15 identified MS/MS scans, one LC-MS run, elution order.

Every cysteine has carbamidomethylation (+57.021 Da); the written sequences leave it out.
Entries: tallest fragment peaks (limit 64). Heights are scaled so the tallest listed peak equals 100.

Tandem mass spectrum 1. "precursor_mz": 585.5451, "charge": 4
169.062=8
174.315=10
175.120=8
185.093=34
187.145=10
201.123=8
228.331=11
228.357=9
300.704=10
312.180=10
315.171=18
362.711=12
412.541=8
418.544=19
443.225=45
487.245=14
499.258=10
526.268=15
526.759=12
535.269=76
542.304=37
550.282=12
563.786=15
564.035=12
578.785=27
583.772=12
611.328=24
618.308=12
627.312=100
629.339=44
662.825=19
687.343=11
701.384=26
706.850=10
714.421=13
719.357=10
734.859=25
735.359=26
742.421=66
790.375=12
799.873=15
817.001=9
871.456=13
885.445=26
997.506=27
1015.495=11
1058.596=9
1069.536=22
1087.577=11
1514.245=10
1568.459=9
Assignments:
627.312 → y11^2
535.269 → y9^2
742.421 → b7
443.225 → y7^2
629.339 → b6
542.304 → b5
185.093 → internal PS
578.785 → y10^2
997.506 → b10-18
735.359 → y14^2 M+1
885.445 → y7
734.859 → y14^2
611.328 → b6-18
1069.536 → y9
662.825 → y12^2
418.544 → y11^3
315.171 → b6^2
526.268 → y9-18^2
871.456 → b8
714.421 → a7
362.711 → b7-18^2
618.308 → y11-18^2
526.759 → y9-17^2
550.282 → y4
790.375 → y15-18^2
687.343 → y5
499.258 → b10-18^2
719.357 → b15-17^2
312.180 → y2
201.123 → internal SL
175.120 → y1
Candidate sequences: {"RAQSVSLEGSAPSPSPTHTHHR": "almost certain, 99%"}
Theoretical neutral mass: 2338.1527 Da
Precursor error: -0.6 ppm
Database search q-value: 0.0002
Protein match: RAS guanyl-releasing protein 2 (Rasgrp2, Q9QUG9)
Organism: Mus musculus

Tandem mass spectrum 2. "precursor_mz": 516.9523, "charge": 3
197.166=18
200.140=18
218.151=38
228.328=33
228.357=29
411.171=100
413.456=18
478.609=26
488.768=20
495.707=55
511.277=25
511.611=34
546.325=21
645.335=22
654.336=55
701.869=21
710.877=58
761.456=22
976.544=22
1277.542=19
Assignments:
710.877 → y13^2
654.336 → y12^2
218.151 → y2
511.611 → parent-17^3 M+1
511.277 → parent-17^3
645.335 → y12-18^2
761.456 → y7
976.544 → y9
546.325 → y5
701.869 → b13^2
488.768 → y9^2
200.140 → y2-18
Candidate sequences: {"KLEAMTNSKQSIAK": "almost certain, 99%"}
Theoretical neutral mass: 1547.8341 Da
Precursor error: +0.6 ppm
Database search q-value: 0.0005
Protein match: Vinculin (Vcl, Q64727)
Organism: Mus musculus

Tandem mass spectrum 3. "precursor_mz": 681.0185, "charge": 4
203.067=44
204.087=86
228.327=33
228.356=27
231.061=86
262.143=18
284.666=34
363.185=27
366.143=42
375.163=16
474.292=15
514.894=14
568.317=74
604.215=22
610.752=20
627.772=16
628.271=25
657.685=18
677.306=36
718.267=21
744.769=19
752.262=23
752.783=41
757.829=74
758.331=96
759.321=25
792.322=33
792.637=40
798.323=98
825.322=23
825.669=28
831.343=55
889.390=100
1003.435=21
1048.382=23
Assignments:
889.390 → y8
758.331 → y13^2 M+1
231.061 → b2
757.829 → y13^2
203.067 → a2
677.306 → y6
792.322 → y7
363.185 → y3
604.215 → b10^2
1003.435 → y9
262.143 → y2
375.163 → internal PYN
627.772 → y11^2
Candidate sequences: {"DDVGDRCDNCPYNHNPDQADTDK": "highly likely, 90%"}
Theoretical neutral mass: 2720.0463 Da
Precursor error: -0.5 ppm
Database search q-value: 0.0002
Protein match: Thrombospondin-1 (Thbs1, P35441)
Organism: Mus musculus

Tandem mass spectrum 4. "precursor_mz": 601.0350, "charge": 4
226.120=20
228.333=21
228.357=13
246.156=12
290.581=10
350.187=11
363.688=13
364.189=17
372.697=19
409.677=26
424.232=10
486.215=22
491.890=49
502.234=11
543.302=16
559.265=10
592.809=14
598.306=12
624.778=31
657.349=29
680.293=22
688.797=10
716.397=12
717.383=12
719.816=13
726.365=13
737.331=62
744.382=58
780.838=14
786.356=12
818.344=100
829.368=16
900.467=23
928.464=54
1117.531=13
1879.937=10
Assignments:
818.344 → y7
737.331 → y13^2
744.382 → b6
928.464 → b8
491.890 → y13^3
624.778 → y11^2
657.349 → b5
409.677 → y7^2
900.467 → a8
680.293 → y12-17^2
226.120 → internal PQ
372.697 → b6^2
543.302 → b4
829.368 → y15^2
780.838 → y14^2
726.365 → b6-18
363.688 → b6-18^2
246.156 → y2
502.234 → y9^2
688.797 → y12^2
Candidate sequences: {"IRLCNSPSPQMNGKPCEGEAR": "almost certain, 99%"}
Theoretical neutral mass: 2400.1097 Da
Precursor error: +0.5 ppm
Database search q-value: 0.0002
Protein match: Thrombospondin-1 (Thbs1, P35441)
Organism: Mus musculus

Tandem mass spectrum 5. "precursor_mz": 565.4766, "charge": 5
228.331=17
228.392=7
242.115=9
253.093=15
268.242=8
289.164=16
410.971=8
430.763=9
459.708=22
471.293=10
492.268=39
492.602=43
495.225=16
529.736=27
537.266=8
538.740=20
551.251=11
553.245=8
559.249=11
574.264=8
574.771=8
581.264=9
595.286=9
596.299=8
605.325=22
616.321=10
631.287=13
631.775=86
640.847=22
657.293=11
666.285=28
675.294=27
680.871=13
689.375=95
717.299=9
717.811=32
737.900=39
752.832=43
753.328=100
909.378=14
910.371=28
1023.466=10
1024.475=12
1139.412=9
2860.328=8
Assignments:
689.375 → y12^2
631.775 → b13^2
492.602 → y13^3 M+1
492.268 → y13^3
737.900 → y13^2
666.285 → b14-18^2
675.294 → b14^2
529.736 → b11-18^2
459.708 → b9^2
605.325 → y10^2
640.847 → y11^2
538.740 → b11^2
495.225 → b10^2
253.093 → b2
551.251 → b6
471.293 → y4-18
430.763 → y7^2
574.771 → b12^2 M+1
574.264 → b12^2
Candidate sequences: {"HDAGGIHTEASADSPPAFSDKKDQITK": "highly likely, 90%"}
Theoretical neutral mass: 2822.3471 Da
Precursor error: -0.2 ppm
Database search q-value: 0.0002
Protein match: Tyrosine-protein phosphatase non-receptor type 12 (Ptpn12, P35831)
Organism: Mus musculus

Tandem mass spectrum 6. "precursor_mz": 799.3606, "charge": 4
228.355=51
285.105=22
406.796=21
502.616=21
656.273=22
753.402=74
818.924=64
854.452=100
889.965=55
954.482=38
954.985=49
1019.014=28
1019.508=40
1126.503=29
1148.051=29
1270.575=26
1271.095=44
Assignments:
854.452 → b18^2
753.402 → b16^2
818.924 → b17^2
889.965 → b19^2
954.985 → b20^2 M+1
1019.508 → b21^2 M+1
954.482 → b20^2
1148.051 → b23^2
1019.014 → b21^2
656.273 → y6
502.616 → b16^3
Candidate sequences: {"KKSPATPQAKPDGAAGMAAEEEEDEYSGGLC": "highly likely, 90%"}
Theoretical neutral mass: 3193.4180 Da
Precursor error: -1.5 ppm
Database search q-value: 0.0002
Protein match: Gamma-soluble NSF attachment protein (Napg, Q9CWZ7)
Organism: Mus musculus

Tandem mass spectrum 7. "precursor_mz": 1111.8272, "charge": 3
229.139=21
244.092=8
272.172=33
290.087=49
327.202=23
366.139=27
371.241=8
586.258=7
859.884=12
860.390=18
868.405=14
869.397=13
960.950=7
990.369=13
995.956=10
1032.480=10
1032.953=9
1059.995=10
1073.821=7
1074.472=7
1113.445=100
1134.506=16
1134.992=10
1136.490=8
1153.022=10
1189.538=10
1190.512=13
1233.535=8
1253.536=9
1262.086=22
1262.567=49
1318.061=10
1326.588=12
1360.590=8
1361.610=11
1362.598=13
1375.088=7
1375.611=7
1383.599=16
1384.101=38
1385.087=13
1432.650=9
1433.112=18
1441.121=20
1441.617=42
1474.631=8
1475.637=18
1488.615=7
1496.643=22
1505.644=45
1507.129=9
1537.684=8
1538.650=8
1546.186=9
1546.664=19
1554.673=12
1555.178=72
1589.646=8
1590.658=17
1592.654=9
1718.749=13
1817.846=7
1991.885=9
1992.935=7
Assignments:
272.172 → y2
327.202 → b3
868.405 → y7
1189.538 → y10
1474.631 → y13
1233.535 → b23^2
1589.646 → y14
1360.590 → y12
371.241 → y3
586.258 → y10-18^2
Candidate sequences: {"VQVQDNEGCSVEATVKDNGNGTYSCSYVPR": "highly likely, 90%"}
Theoretical neutral mass: 3332.4674 Da
Precursor error: -2.3 ppm
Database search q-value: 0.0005
Protein match: Filamin-A (Flna, Q8BTM8)
Organism: Mus musculus

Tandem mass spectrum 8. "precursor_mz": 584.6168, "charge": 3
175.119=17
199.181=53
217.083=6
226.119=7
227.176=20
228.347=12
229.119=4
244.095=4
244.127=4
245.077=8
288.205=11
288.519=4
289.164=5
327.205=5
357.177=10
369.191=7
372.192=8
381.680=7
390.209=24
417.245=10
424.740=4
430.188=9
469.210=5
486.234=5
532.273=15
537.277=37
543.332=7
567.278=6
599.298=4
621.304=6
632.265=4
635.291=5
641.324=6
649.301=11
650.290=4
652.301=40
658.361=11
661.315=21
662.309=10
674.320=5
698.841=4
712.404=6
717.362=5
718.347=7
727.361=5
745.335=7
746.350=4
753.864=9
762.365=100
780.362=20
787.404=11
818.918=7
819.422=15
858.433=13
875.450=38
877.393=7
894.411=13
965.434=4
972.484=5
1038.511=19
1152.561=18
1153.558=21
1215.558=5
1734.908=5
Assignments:
762.365 → y6-18
652.301 → y5
537.277 → y4
390.209 → y3
780.362 → y6
175.119 → y1
858.433 → b8
894.411 → y7
658.361 → b6
787.404 → b7
372.192 → y3-18
245.077 → internal DE
877.393 → y7-17
718.347 → y12^2
381.680 → y6-18^2
543.332 → b5
217.083 → internal DE-28
641.324 → b6-17
289.164 → y2
1215.558 → b11
635.291 → y5-17
972.484 → b9
965.434 → y8
229.119 → internal ID
244.095 → internal QD
Candidate sequences: {"MKGLIDEANQDFTNR": "almost certain, 99%"}
Theoretical neutral mass: 1750.8308 Da
Precursor error: -1.3 ppm
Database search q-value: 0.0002
Protein match: Fibrinogen alpha chain (Fga, E9PV24)
Organism: Mus musculus
Another precursor seems to contribute: ILAGDKNYITEDELR/3 at m/z 583.97, with b2 227.176, y2 288.205, y3 417.245, y4 532.273, y5 661.315, b7 712.404, y7 875.450, y8 1038.511

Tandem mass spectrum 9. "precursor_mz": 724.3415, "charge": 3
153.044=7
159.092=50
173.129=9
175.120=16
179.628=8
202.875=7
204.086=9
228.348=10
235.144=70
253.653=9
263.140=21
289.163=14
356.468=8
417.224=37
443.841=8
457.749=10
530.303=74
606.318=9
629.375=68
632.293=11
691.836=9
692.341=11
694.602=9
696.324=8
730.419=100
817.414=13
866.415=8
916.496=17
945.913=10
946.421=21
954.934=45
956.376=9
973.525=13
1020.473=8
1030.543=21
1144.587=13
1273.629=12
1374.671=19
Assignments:
730.419 → y6
530.303 → y4
235.144 → a2
629.375 → y5
159.092 → immonium W
954.934 → y16^2
417.224 → y3
263.140 → b2
946.421 → y16-17^2
1030.543 → y9
1374.671 → y12
916.496 → y7
175.120 → y1
289.163 → y2
1144.587 → y10
817.414 → y14^2
973.525 → y8
1273.629 → y11
866.415 → y15-17^2
Candidate sequences: {"VYCDMKTENGGWTVIQNR": "almost certain, 99%"}
Theoretical neutral mass: 2169.9936 Da
Precursor error: +4.2 ppm
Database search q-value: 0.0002
Protein match: Fibrinogen beta chain (Fgb, Q8K0E8)
Organism: Mus musculus

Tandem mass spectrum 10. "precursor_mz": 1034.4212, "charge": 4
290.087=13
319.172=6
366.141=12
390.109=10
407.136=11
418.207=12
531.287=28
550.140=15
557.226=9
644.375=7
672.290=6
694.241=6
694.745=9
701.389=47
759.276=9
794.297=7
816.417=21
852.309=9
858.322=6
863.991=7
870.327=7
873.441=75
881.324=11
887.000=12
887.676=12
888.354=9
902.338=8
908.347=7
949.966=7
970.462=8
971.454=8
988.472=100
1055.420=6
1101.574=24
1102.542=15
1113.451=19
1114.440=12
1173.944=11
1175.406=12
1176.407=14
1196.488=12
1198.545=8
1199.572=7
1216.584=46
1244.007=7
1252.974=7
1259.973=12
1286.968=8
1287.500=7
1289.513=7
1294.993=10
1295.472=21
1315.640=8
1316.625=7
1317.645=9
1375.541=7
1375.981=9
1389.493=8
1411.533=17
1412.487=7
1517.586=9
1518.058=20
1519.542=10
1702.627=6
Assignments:
988.472 → y9
873.441 → y8
701.389 → y6
1216.584 → y11
531.287 → y4
1101.574 → y10
816.417 → y7
550.140 → b4
1176.407 → b9 M+1
418.207 → y3
1175.406 → b9
1294.993 → b23^2
390.109 → b3
694.745 → b11^2 M+1
1517.586 → b27^2
971.454 → y9-17
970.462 → y9-18
1315.640 → y12
1199.572 → y11-17
644.375 → y5
694.241 → b11^2
Candidate sequences: {"CDNCPYNHNPDQADTDKNGEGDACAVDIDGDGILNER": "highly likely, 90%"}
Theoretical neutral mass: 4133.6658 Da
Precursor error: -2.4 ppm
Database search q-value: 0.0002
Protein match: Thrombospondin-1 (Thbs1, P35441)
Organism: Mus musculus

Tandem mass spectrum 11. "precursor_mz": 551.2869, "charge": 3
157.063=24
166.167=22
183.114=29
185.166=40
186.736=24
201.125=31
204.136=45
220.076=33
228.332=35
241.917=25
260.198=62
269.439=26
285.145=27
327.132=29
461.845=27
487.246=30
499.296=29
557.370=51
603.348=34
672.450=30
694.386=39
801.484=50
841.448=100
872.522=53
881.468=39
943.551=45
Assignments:
872.522 → y9
801.484 → y8
204.136 → y2
943.551 → y10
694.386 → y14-17^2
603.348 → y12^2
220.076 → a2
672.450 → y7
Candidate sequences: {"CSQAVYAAEKVIGAGK": "highly likely, 90%"}
Theoretical neutral mass: 1650.8399 Da
Precursor error: -0.6 ppm
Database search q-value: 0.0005
Protein match: Cysteine and glycine-rich protein 1 (Csrp1, P97315)
Organism: Mus musculus

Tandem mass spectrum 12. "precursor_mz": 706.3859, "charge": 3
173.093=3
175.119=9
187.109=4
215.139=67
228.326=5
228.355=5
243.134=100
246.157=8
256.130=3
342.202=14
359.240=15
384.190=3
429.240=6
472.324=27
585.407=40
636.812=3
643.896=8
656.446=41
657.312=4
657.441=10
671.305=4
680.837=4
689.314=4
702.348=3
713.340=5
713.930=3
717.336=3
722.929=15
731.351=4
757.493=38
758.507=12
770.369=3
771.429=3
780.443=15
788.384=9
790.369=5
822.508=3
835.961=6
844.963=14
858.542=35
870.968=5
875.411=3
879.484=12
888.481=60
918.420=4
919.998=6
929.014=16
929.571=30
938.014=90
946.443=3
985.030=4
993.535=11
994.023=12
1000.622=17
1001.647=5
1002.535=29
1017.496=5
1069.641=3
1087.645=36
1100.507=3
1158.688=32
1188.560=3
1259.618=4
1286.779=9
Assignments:
243.134 → b2
938.014 → y19^2
215.139 → a2
888.481 → y18^2
656.446 → y6
585.407 → y5
757.493 → y7
1087.645 → y11
858.542 → y8
1158.688 → y12
929.571 → y9
1002.535 → y20^2
472.324 → y4
1000.622 → y10
929.014 → y19-18^2
359.240 → y3
722.929 → y15^2
780.443 → y16^2
844.963 → y17^2
342.202 → b3
994.023 → y20-17^2
879.484 → y18-18^2
993.535 → y20-18^2
175.119 → y1
1286.779 → y13
246.157 → y2
643.896 → y13^2
429.240 → b4
835.961 → y17-18^2
187.109 → internal VS
731.351 → b15^2
1259.618 → b13
680.837 → b14^2
1100.507 → b11-17
173.093 → internal AT
713.930 → y15-18^2
1069.641 → y11-18
771.429 → y16-18^2
Candidate sequences: {"IEVSEDGTKASAATTAILIAR": "almost certain, 99%"}
Theoretical neutral mass: 2116.1376 Da
Precursor error: -0.8 ppm
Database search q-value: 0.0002
Protein match: Glia-derived nexin (Serpine2, Q07235)
Organism: Mus musculus

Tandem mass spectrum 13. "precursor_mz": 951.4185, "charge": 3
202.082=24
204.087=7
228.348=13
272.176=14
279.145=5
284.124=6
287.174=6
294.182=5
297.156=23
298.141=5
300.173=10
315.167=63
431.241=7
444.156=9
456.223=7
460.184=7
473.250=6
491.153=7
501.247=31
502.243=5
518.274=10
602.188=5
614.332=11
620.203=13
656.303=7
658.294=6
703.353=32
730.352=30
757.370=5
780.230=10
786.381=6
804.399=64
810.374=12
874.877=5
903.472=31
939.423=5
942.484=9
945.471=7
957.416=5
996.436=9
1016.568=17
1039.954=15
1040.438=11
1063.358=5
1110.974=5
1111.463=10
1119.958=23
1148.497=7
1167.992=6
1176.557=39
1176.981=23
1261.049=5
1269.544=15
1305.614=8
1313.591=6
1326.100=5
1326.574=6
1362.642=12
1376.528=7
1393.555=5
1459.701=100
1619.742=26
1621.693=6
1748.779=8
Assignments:
1459.701 → y13
804.399 → y7
315.167 → b3
703.353 → y6
903.472 → y8
501.247 → b4
730.352 → y13^2
1619.742 → y14
202.082 → b2
1119.958 → y19^2
297.156 → b3-18
1016.568 → y9
1269.544 → y21^2
1039.954 → y18^2
272.176 → internal LW-28
1362.642 → y12
810.374 → y14^2
614.332 → b5
1111.463 → y19-17^2
300.173 → internal LW
518.274 → y4
996.436 → y17^2
444.156 → internal ECPG
1748.779 → y15
1305.614 → y11
1376.528 → b11-17
460.184 → internal GECL
431.241 → y3
1167.992 → y20-17^2
287.174 → a3
786.381 → y7-18
473.250 → a4
284.124 → internal PGE
294.182 → y2
957.416 → b8-18
1261.049 → y21-17^2
1110.974 → y19-18^2
939.423 → y16^2
1393.555 → b11
298.141 → b3-17
1326.100 → y22^2
Candidate sequences: {"NSLWICSNEECPGECLVTGQSHFK": "almost certain, 99%"}
Theoretical neutral mass: 2851.2364 Da
Precursor error: -1.0 ppm
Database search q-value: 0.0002
Protein match: von Willebrand factor (Vwf, Q8CIZ8)
Organism: Mus musculus

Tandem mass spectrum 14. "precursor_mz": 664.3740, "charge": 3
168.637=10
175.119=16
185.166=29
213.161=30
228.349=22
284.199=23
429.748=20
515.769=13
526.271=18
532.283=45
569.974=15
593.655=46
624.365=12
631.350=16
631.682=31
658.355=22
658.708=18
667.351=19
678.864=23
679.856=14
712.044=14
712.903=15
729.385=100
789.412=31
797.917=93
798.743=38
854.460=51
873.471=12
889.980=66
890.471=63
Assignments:
729.385 → y13^2
797.917 → y14^2
889.980 → y16^2
854.460 → y15^2
593.655 → y16^3
631.682 → y17^3 M+1
789.412 → y14-17^2
213.161 → b2
185.166 → a2
678.864 → y12^2
284.199 → b3
429.748 → y7^2
175.119 → y1
631.350 → y17^3
569.974 → y15^3
Candidate sequences: {"VLALHTNALAELRDDALR": "highly likely, 90%"}
Theoretical neutral mass: 1990.0960 Da
Precursor error: +2.1 ppm
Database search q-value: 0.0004
Protein match: Platelet glycoprotein V (Gp5, Q9QZU3)
Organism: Mus musculus

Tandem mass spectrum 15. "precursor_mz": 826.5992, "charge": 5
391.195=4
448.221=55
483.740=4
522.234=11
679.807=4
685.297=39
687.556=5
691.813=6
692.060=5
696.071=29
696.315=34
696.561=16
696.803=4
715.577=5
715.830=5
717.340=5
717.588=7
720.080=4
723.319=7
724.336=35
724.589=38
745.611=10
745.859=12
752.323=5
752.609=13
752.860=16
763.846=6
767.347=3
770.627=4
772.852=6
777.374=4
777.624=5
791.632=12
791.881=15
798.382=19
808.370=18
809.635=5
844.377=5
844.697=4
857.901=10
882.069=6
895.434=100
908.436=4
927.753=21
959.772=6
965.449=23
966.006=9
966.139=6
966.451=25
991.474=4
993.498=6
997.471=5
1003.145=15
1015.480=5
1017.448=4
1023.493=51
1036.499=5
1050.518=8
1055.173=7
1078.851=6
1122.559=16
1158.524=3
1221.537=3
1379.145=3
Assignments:
895.434 → y7
448.221 → y7^2
1023.493 → y9
685.297 → y5
696.315 → b6
965.449 → b27^3
927.753 → b26^3
798.382 → y6
808.370 → b15^2
1122.559 → y10
1003.145 → b28^3
522.234 → y4
857.901 → b16^2
1050.518 → y19^2
1055.173 → b30^3
723.319 → b13^2
772.852 → b14^2
993.498 → y18^2
763.846 → b14-18^2
1078.851 → b31^3
1015.480 → b19^2
1017.448 → b9
483.740 → y8^2
679.807 → b12^2
908.436 → b17^2
391.195 → y3
767.347 → b7
1221.537 → b11
1158.524 → b22^2
Candidate sequences: {"LHGEQMASYFGHSVAVTDVNGDGRHDLLVGAPLYMESR": "almost certain, 99%"}
Theoretical neutral mass: 4127.9582 Da
Precursor error: +0.3 ppm
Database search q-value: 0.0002
Protein match: Integrin alpha-IIb (Itga2b, Q9QUM0)
Organism: Mus musculus

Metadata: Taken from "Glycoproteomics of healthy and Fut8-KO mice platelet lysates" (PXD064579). Sample source (organism): Mus musculus. Recorded for this sample: material: platelet lysate; extract: HILIC glycopeptide enrichment of tryptic peptides. For digestion, trypsin was used. The instrument was Orbitrap Exploris 480, and the fragmentation method was HCD.